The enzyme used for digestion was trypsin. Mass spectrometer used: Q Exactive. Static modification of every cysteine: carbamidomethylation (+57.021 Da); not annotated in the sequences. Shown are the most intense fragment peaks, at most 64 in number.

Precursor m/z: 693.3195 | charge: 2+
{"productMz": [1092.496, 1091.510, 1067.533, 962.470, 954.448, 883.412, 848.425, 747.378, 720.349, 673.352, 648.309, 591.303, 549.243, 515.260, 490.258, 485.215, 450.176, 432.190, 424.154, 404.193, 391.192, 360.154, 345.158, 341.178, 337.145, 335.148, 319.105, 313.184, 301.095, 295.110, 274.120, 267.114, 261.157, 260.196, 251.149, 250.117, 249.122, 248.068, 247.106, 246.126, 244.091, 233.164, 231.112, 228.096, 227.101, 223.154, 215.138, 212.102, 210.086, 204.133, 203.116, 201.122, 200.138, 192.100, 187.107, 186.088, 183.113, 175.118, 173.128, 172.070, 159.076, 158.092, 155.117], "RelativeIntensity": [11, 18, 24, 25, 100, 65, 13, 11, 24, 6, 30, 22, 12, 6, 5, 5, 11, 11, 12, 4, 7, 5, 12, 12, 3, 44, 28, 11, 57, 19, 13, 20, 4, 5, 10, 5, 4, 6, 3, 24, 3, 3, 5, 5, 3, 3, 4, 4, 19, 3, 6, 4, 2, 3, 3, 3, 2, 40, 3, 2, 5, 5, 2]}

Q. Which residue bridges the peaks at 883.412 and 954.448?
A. That is a gap of 71.036, so it matches alanine (A) (residue mass 71.037).

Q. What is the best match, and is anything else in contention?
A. ASCIAYETVTDR
Estimated confidence: near certain

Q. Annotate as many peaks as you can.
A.
158.09	y1-NH3
159.08	b2
173.13	TV-CO internal
175.12	y1
183.11	TV-H2O internal
201.12	TV internal
246.13	CI-CO internal
248.07	SC internal
274.12	CI internal
301.10	b3-H2O
319.11	b3
345.16	CIA internal
391.19	y3
404.19	a4
432.19	b4
485.22	b5-H2O
490.26	y4
591.30	y5
720.35	y6
883.41	y7
954.45	y8
1067.53	y9

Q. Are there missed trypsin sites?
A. No missed cleavages.

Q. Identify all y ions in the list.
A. y1, y3, y4, y5, y6, y7, y8 and y9.

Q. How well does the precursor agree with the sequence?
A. Calculated m/z 693.3219 implies an error of -3.5 ppm.

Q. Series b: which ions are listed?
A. b2, b3 and b4.